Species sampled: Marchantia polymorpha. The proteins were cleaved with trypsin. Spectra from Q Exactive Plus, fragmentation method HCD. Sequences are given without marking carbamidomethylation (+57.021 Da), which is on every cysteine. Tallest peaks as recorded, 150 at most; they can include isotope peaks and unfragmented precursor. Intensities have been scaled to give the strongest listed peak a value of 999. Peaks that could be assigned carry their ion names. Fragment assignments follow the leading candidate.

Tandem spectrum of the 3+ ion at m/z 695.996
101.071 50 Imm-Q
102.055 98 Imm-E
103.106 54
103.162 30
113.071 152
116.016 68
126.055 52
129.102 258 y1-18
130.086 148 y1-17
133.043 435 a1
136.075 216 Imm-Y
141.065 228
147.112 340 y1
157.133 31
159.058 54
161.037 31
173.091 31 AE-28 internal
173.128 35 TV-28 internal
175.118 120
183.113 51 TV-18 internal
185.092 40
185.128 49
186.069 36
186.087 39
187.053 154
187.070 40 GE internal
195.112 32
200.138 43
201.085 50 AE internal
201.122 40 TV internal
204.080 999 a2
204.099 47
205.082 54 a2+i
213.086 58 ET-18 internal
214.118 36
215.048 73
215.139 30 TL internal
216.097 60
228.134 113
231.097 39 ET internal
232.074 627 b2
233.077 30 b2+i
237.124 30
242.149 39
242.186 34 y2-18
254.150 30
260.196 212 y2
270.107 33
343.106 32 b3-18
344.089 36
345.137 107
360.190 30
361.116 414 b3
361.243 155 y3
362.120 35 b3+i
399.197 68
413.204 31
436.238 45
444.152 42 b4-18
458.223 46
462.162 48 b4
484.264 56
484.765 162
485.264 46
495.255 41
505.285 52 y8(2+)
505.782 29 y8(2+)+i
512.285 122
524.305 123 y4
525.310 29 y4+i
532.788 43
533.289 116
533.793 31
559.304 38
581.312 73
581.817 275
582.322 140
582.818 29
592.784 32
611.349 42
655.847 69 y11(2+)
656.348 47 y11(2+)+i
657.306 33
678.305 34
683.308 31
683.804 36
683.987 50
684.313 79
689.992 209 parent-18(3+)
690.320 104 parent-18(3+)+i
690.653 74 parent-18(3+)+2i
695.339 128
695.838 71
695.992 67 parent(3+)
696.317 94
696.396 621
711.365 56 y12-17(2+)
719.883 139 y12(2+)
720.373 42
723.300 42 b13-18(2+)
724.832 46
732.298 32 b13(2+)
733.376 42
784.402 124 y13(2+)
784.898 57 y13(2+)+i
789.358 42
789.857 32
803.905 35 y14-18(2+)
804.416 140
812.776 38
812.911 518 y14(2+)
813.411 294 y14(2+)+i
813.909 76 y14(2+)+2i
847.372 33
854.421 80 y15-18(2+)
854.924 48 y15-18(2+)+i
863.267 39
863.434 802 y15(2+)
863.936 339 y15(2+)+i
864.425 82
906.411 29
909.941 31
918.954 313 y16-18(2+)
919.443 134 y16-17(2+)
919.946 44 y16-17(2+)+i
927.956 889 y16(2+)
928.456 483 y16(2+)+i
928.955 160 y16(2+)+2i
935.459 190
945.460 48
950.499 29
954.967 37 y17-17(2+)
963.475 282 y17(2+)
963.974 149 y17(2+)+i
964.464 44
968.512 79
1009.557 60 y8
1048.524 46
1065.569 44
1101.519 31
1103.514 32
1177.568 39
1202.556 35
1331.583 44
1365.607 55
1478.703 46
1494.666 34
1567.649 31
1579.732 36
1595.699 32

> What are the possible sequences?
{"CAETGEQSVDRETVYTLK": 0.99}
Probable second peptide in the scan: TNEIMATQISER [z=2] - 175.118 is y1 | 216.097 is b2 | 345.137 is b3 | 458.223 is b4 | 804.416 is y7 | 935.459 is y8